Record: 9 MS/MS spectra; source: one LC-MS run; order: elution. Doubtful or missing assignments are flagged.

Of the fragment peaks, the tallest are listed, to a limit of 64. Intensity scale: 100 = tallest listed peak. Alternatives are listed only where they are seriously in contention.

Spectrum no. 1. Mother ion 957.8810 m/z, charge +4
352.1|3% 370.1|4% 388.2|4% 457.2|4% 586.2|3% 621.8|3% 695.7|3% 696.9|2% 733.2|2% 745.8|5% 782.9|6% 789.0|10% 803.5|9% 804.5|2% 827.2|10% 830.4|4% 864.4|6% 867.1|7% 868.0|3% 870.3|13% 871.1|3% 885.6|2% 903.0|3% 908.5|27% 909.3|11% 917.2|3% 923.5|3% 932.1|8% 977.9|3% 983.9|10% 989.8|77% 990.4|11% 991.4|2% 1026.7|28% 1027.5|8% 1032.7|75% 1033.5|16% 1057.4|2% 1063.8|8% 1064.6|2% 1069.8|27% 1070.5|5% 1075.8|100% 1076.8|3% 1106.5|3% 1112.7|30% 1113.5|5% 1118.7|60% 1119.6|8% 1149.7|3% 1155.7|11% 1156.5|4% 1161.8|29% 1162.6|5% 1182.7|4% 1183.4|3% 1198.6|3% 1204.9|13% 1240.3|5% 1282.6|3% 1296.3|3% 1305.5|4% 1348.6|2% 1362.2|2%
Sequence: ESEEEEEDQDEDEEQDKESQESEGSESQREPR picked at isotope +1
Estimated confidence: 0.85
Annotation: 457.2: b4-H2O | 586.2: b5-H2O | 733.2: b6 | 789.0: y20+++ | 803.5: y14++ | 827.2: y21+++ | 870.3: y22+++ | 908.5: y23+++ | 932.1: y16++ | 989.8: y17++ or y25+++ | 1027.5: y9-H2O | 1032.7: y26+++ | 1075.8: y27+++ | 1155.7: b19++ or y29-H2O+++ | 1161.8: y29+++ | 1182.7: y20++ | 1204.9: y30+++ | 1240.3: y21++ | 1362.2: y23++

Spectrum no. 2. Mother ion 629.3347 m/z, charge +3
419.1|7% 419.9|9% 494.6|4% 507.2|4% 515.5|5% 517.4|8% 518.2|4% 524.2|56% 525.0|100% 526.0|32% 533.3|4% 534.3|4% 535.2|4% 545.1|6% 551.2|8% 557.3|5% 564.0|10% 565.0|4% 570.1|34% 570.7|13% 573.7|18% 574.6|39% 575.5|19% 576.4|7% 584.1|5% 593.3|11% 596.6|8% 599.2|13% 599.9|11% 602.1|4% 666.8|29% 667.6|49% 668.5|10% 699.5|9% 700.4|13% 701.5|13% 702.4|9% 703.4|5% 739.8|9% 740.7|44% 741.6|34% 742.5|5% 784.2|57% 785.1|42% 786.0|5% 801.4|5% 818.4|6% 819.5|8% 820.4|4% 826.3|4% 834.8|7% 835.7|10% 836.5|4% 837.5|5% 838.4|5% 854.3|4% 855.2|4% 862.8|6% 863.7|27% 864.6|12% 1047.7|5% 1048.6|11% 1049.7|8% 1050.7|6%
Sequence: KSEIIEHPSYVNELAR picked at isotope +1
Estimated confidence: 0.98
Annotation: 525.0: y9++ | 699.5: b12++ | 700.4: b6 | 701.5: y6 | 819.5: b7-H2O | 820.4: b7-H2O isotope | 835.7: y14++ | 837.5: b7 | 1048.6: y9 | 1049.7: y9 isotope

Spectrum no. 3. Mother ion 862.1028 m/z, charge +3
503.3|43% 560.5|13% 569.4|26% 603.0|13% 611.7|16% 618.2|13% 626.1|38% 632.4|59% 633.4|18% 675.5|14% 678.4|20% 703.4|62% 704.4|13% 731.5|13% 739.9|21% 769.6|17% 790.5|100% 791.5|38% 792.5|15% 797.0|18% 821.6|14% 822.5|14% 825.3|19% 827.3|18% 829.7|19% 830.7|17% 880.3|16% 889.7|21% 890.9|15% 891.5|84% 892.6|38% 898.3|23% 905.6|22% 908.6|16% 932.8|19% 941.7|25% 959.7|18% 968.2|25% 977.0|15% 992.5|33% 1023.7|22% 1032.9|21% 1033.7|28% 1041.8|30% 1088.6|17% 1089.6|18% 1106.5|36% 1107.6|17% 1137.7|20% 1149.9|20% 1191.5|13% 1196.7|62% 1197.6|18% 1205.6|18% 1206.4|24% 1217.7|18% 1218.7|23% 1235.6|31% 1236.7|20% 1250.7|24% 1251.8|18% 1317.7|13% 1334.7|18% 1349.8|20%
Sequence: LEHTIANLDNTSENTQAAESRIR picked at isotope +1
Estimated confidence: 0.20
Next best: LESEEDVSQAFLEAVAEEKPHVK [0.10]
Another sequence also explains some of the peaks.
Annotation for the leading candidate: 611.7: b11++ | 731.5: y6 | 827.3: b15++ | 891.5: b16++ | 1235.6: y22++

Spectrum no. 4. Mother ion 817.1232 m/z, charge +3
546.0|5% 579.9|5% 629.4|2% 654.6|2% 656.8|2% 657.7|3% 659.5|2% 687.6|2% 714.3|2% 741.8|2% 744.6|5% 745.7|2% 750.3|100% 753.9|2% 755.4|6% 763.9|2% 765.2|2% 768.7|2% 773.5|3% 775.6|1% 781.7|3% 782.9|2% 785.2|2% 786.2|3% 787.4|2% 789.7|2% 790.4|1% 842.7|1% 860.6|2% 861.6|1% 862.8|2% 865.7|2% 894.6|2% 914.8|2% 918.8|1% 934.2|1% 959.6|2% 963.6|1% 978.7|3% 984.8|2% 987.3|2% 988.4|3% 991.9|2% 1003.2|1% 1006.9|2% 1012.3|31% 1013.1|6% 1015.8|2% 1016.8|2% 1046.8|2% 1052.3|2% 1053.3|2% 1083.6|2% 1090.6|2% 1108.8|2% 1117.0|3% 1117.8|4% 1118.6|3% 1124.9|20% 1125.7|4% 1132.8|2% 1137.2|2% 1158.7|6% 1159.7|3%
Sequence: AEPQPLEAIGGKVPVTINATFPAK picked at isotope +1
Estimated confidence: 0.90
Annotation: 579.9: y11++ | 750.3: y15++ or y22+++ | 988.4: b10-H2O | 1012.3: y20++ | 1124.9: y22++ | 1158.7: y11 | 1159.7: y11 isotope

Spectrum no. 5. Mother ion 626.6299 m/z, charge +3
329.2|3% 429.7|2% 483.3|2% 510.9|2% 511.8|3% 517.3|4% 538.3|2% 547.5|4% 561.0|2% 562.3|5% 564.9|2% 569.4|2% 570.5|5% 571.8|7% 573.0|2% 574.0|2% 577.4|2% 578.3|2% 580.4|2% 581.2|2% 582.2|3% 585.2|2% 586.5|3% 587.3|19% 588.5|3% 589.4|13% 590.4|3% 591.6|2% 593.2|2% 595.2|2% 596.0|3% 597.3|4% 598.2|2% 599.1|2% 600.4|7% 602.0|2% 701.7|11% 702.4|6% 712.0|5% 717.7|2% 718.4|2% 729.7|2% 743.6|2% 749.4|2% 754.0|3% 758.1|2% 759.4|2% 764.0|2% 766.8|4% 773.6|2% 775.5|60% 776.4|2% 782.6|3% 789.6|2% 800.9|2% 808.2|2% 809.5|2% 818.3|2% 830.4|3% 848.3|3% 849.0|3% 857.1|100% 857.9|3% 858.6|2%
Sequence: not identified

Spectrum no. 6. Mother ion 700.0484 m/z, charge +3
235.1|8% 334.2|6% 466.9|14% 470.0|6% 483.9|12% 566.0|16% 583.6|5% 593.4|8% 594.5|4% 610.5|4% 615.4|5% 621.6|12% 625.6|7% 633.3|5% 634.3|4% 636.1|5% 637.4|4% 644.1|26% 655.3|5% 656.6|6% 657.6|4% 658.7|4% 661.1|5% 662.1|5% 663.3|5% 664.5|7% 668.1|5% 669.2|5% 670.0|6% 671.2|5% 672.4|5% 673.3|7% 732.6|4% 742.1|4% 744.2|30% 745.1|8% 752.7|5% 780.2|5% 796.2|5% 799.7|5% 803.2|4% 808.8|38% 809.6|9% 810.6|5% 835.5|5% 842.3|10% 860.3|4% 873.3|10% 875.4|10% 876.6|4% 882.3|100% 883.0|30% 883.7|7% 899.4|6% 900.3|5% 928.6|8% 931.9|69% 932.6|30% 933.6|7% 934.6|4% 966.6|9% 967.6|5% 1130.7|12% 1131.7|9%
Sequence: AYVFESLRPTPELSFALR picked at isotope +2
Estimated confidence: 0.99
Annotation: 235.1: b2 | 334.2: b3 | 466.9: y8++ | 483.9: b8++ | 566.0: y10++ | 593.4: y5 | 610.5: b5 | 621.6: y16+++ | 644.1: y11++ | 744.2: y13++ | 808.8: y14++ | 835.5: y7 | 873.3: y15-H2O++ | 882.3: y15++ | 931.9: y16++ | 966.6: b8 | 967.6: b8 isotope | 1130.7: y10 | 1131.7: y10 isotope

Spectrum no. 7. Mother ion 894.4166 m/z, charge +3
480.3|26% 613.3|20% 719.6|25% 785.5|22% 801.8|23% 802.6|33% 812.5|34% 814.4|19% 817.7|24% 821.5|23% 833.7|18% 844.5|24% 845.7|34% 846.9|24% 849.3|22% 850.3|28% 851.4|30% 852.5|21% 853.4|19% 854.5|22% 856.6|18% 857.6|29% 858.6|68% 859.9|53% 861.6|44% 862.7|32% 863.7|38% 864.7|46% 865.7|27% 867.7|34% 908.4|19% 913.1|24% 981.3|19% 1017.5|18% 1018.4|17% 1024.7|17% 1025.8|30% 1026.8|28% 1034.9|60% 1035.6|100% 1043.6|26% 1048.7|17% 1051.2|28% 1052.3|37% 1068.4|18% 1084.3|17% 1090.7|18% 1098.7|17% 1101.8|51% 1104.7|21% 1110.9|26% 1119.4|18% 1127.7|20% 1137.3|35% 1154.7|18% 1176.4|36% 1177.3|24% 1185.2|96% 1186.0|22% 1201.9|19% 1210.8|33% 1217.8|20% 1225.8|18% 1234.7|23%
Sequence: NVVN(deam)GQPFSNWWDNNSNQVAFSR
Estimated confidence: 0.70
Next best: N(deam)VVNGQPFSNWWDNNSNQVAFSR [0.05]; NVVNGQ(deam)PFSNWWDNNSNQVAFSR [0.05]
Too few site-determining ions to place the modification firmly.
Annotation for the leading candidate: 480.3: y4 | 613.3: b6 | 719.6: y12++ | 812.5: y13++ | 821.5: y7 | 857.6: b8 | 908.4: y8 | 913.1: y15++ | 1034.9: y17++ | 1052.3: b18++ | 1101.8: b19++ | 1127.7: y19++ | 1137.3: b20++ | 1185.2: y20++ | 1210.8: b21++ | 1234.7: y21++

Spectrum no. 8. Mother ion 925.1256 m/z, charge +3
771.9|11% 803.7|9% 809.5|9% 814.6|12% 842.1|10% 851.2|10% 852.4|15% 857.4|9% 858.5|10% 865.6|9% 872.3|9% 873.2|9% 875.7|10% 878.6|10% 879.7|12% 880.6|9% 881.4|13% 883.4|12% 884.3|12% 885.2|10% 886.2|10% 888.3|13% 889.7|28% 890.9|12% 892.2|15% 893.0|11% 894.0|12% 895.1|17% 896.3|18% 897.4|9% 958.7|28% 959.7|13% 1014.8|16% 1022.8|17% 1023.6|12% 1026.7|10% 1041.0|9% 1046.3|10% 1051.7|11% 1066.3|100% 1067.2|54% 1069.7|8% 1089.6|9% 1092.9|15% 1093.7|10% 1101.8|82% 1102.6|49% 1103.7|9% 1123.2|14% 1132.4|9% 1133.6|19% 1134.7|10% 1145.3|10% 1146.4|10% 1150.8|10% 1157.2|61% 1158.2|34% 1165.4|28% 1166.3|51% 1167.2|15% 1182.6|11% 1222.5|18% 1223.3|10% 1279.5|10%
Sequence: SELIQASQDPAVTHLMGLFEPTEMK picked at isotope +1
Estimated confidence: 0.80
Annotation: 852.4: y15++ or b16-H2O++ | 857.4: b8 | 881.4: y7 | 958.7: y17++ | 1022.8: y18++ | 1066.3: y19++ | 1101.8: y20++ | 1182.6: y10

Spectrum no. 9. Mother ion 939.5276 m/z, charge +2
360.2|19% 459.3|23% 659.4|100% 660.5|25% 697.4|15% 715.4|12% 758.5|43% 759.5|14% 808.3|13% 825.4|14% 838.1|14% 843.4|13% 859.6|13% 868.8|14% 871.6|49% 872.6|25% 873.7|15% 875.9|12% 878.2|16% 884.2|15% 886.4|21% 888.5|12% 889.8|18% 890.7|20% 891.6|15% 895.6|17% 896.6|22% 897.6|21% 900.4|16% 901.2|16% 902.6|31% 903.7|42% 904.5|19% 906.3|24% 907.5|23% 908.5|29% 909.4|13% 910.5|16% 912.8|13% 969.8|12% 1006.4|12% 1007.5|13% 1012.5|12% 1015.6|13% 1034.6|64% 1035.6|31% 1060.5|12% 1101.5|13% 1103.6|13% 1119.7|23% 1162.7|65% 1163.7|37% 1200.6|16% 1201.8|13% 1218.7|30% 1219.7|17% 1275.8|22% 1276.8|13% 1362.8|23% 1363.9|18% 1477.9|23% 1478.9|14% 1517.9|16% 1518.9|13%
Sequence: GQTLDSLQYLVSLVVNK picked at isotope +1
Estimated confidence: 0.99
Annotation: 360.2: y3 | 459.3: y4 | 659.4: y6 | 660.5: y6 isotope | 697.4: b7-H2O | 715.4: b7 | 758.5: y7 | 759.5: y7 isotope | 825.4: b8-H2O | 843.4: b8 | 871.6: y8 | 872.6: y8 isotope | 910.5: y16++ | 1006.4: b9 | 1034.6: y9 | 1035.6: y9 isotope | 1101.5: b10-H2O | 1119.7: b10 | 1162.7: y10 | 1163.7: y10 isotope | 1200.6: b11-H2O | 1201.8: b11-H2O isotope | 1218.7: b11 | 1219.7: b11 isotope | 1275.8: y11 | 1276.8: y11 isotope | 1362.8: y12 | 1363.9: y12 isotope | 1477.9: y13 | 1478.9: y13 isotope | 1517.9: b14 | 1518.9: b14 isotope

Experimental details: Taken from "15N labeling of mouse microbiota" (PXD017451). Stool protein extracted with SDS/urea buffer; day 0 light sample spiked 1:1 into each 15N-labelled sample; in-solution trypsin digestion; LC-MS/MS on LTQ Orbitrap Elite. Conditions of this sample: organism: Mus musculus gut microbiota; material: stool; treatment: 15N-labelled diet; mixture: labelled sample plus unlabelled day 0 reference. Proteolysis was carried out with trypsin. Instrument and fragmentation method: LTQ Orbitrap Elite, CID. Fragment tolerance: 0.5 m/z.